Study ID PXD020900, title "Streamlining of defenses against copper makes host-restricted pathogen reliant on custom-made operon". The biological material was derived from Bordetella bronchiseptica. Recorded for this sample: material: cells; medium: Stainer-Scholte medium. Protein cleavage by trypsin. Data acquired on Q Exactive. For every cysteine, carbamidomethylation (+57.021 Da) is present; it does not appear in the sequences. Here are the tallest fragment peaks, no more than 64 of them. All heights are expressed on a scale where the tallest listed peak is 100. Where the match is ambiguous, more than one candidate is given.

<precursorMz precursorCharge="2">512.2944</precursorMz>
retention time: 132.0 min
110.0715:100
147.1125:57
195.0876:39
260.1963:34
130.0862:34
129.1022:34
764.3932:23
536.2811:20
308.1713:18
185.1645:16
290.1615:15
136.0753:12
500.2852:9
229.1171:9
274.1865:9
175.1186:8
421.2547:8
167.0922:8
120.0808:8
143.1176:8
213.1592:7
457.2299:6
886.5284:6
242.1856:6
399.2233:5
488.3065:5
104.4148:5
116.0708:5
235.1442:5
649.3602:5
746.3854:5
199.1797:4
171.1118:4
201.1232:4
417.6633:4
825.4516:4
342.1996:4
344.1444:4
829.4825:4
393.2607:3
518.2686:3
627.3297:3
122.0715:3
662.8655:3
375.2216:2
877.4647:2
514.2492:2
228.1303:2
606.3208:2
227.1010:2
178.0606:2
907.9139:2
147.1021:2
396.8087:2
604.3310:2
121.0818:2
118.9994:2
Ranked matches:
  HGLIDLDIK | firm
Calculated monoisotopic mass: 1022.5760 Da
Intensity explained: 78%
Bond coverage: 8 of 8
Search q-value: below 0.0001
Protein match: Imidazoleglycerol-phosphate dehydratase (hisB, Q7WDY2)
Protein positions: 46-54
Precursor neutral mass: 1022.574 Da
Residues the ladder does not order: none
Matched peaks: 110.0715 -> Imm-H, 147.1125 -> y1, 195.0876 -> b2, 260.1963 -> y2, 130.0862 -> y1-NH3, 129.1022 -> y1-H2O, 764.3932 -> b7, 536.2811 -> b5, 308.1713 -> b3, 290.1615 -> b3-H2O, 229.1171 -> ID internal, 421.2547 -> b4, 167.0922 -> a2, 143.1176 -> GL-CO internal, 457.2299 -> IDLD internal, 886.5284 -> y8, 242.1856 -> y2-H2O, 399.2233 -> GLID internal, 488.3065 -> y4, 649.3602 -> b6, 746.3854 -> b7-H2O, 171.1118 -> GL internal, 201.1232 -> ID-CO internal, 342.1996 -> LID internal, 344.1444 -> DLD internal, 393.2607 -> a4, 518.2686 -> b5-H2O, 375.2216 -> y3